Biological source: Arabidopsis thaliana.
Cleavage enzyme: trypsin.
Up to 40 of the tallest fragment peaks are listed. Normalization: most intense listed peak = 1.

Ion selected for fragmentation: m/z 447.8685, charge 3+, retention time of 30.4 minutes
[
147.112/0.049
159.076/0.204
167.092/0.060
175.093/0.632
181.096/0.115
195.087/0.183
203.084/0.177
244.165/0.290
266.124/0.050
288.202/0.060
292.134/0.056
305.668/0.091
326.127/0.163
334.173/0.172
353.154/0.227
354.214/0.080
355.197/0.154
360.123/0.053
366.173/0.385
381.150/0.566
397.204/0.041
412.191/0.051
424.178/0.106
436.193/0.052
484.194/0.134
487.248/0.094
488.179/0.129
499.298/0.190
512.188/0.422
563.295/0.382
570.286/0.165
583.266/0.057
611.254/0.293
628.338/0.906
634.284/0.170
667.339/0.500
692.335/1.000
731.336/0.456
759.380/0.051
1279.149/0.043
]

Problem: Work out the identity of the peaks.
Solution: y1 147.112, y2 244.165, y4 487.248, y5 634.284, y6 731.336, y6²⁺ 366.173, b4 381.150, b5 512.188, b6 611.254, y3-H2O 354.214, y3-NH3 355.197, y5-CH4SO 570.286, y6-CH4SO 667.339, y6-CH4SO²⁺ 334.173, a2 159.076, a4 353.154, a5 484.194, a6 583.266, int AGH 266.124, int GHM 326.127, int PM(ox)D 360.123, int PM(ox)DQ 488.179

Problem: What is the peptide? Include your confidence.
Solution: DAGHMVPM(ox)DQPK
Probability correct: 99%